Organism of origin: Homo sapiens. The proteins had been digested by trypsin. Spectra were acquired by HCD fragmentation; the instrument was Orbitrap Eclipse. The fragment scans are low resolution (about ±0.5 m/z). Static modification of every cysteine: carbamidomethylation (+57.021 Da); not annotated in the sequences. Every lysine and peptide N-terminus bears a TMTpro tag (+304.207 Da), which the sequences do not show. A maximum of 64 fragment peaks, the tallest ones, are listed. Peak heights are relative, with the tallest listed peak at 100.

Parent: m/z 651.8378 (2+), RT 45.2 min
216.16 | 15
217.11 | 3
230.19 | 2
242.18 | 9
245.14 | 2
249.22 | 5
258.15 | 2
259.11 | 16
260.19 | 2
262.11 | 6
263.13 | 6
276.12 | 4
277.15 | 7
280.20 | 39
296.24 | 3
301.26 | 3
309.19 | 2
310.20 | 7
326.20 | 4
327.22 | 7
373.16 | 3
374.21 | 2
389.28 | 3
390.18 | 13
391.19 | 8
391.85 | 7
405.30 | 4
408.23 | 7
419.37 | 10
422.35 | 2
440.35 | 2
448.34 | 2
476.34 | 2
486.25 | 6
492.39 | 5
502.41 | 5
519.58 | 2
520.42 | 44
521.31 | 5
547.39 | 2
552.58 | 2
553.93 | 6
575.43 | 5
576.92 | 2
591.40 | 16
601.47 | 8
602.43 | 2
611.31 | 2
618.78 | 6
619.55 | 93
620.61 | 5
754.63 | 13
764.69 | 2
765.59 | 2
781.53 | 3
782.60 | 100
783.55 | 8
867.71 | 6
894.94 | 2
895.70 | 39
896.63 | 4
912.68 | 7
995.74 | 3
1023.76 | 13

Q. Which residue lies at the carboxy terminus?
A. Asparagine [N].

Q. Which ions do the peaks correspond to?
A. y2 at 280.20; y3 at 408.23; b1 at 419.37; b3 at 619.55; b4 at 782.60; b5 at 895.70; b6 at 1023.76; y2-17 at 263.13; b3-18 at 601.47; a3 at 591.40; a4 at 754.63; a6 at 995.74; b3 13C at 620.61; b4 13C at 783.55; b5 13C at 896.63

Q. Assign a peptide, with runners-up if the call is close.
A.
* NSLYLQM[Oxidation]N (secure)